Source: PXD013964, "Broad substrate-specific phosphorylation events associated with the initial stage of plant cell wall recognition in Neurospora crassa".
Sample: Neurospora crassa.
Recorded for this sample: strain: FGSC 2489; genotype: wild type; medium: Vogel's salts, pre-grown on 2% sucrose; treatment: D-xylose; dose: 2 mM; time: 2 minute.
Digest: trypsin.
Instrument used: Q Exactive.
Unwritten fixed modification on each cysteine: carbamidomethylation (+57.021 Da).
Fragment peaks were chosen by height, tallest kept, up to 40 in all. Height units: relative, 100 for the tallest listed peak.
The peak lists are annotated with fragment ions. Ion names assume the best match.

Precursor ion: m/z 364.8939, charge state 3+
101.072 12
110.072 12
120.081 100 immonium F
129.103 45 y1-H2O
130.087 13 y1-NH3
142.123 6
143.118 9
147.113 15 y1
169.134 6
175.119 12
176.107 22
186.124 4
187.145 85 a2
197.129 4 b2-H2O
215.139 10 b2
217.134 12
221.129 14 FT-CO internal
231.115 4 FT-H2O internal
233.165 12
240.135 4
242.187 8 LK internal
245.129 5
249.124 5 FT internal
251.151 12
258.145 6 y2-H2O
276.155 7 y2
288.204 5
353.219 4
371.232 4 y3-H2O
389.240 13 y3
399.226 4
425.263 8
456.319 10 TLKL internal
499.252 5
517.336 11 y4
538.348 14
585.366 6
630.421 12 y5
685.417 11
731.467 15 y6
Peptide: TLFTLKLEK 0.99
Modifications: none | Calculated mass: 1091.6590 Da | Precursor error: +0.8 ppm | Intensity explained: 68% | Bond coverage: 7 of 8 | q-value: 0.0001 | Protein match: Large ribosomal subunit protein bL12m (mrpl12, Q7RYV0) | Observed mass: 1091.660 Da